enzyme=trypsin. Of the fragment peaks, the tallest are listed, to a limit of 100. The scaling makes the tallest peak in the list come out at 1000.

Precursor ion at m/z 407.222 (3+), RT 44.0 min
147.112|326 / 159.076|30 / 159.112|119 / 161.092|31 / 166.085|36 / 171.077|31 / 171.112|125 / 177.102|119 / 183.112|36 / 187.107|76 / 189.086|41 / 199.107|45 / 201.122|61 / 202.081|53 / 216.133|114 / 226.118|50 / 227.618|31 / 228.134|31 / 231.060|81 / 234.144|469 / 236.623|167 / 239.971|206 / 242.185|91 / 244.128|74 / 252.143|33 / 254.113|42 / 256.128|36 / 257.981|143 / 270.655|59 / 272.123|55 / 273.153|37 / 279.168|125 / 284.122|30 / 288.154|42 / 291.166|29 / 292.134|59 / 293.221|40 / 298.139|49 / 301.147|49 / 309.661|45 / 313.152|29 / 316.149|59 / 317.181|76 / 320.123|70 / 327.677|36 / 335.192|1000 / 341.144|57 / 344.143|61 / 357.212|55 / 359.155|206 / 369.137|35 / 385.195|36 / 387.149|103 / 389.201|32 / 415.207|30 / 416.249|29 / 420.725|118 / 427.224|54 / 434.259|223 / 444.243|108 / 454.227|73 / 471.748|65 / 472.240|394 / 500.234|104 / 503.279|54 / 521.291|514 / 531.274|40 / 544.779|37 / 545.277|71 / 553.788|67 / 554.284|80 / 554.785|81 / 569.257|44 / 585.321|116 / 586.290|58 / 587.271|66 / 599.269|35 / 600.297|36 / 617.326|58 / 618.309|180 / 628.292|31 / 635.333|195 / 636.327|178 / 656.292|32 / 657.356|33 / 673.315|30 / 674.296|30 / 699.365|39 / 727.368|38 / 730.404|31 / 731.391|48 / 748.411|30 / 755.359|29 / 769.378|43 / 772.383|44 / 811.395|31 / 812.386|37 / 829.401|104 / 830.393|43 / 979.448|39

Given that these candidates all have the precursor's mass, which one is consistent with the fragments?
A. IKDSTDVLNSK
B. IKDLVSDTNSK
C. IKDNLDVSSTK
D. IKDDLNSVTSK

Candidate D. b and y ions matched to peaks: 7 for A, 5 for B, 8 for C and 14 for D.

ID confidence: 0.99
Ions assigned: 147.112 (y1), 159.112 (internal SV-CO), 161.092 (internal TS-CO), 171.077 (internal TS-H2O), 183.112 (internal VT-H2O), 187.107 (internal SV), 189.086 (internal TS), 201.122 (internal VT), 202.081 (internal NS), 216.133 (y2-H2O), 227.618 (b4-H2O^2), 228.134 (internal LN), 231.060 (internal DD), 234.144 (y2), 236.623 (b4^2), 242.185 (b2), 244.128 (internal KD), 252.143 (y5-H2O^2), 288.154 (internal SVT), 301.147 (internal NSV), 317.181 (y3-H2O), 335.192 (y3), 344.143 (internal DDL), 357.212 (b3), 359.155 (internal KDD), 416.249 (y4-H2O), 434.259 (y4), 444.243 (a4), 454.227 (b4-H2O), 472.240 (b4), 503.279 (y5-H2O), 521.291 (y5), 544.779 (y10-H2O^2), 545.277 (y10-NH3^2), 553.788 (y10^2), 585.321 (b5), 617.326 (y6-H2O), 618.309 (y6-NH3), 635.333 (y6), 699.365 (b6), 730.404 (y7-H2O), 731.391 (y7-NH3), 748.411 (y7)